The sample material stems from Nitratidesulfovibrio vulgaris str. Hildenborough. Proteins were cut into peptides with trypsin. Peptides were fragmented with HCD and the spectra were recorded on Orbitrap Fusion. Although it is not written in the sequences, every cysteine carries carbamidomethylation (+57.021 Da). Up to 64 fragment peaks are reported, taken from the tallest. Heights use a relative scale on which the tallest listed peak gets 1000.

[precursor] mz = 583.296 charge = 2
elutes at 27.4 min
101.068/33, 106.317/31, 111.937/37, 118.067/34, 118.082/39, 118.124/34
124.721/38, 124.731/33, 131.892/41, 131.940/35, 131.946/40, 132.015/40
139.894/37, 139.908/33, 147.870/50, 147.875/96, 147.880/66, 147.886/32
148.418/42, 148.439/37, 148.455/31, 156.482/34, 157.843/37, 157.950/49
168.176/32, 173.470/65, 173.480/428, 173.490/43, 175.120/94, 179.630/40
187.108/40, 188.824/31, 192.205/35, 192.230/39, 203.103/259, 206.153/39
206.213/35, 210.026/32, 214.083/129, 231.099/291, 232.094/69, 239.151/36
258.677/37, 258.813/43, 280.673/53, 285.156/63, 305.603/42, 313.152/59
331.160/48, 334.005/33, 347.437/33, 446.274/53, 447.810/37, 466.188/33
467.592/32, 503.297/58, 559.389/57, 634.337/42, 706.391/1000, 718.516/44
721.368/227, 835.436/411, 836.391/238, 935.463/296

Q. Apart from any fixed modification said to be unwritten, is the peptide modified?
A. Modifications to report: none.

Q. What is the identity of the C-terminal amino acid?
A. Arginine, written R.

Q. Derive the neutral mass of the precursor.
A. The expression (m/z − 1.00728) × 2 evaluates to 1164.577 Da.

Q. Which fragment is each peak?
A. y1+ +R at 175.120, y4+ +TAV at 446.274, y6+ +PY at 706.391, y7+ +E at 835.436, b3+ +SGS at 232.094, b4+ +V at 331.160, b3-H2O+ at 214.083, b4-H2O+ at 313.152

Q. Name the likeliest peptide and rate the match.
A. SGSVEPYTAVR [near certain, 99%]

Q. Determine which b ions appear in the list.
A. b3 and b4.

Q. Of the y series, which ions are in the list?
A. y1, y4, y6 and y7.

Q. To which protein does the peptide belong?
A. VacJ lipoprotein, putative (DVU_1242, Q72CP1), residues 250 to 260.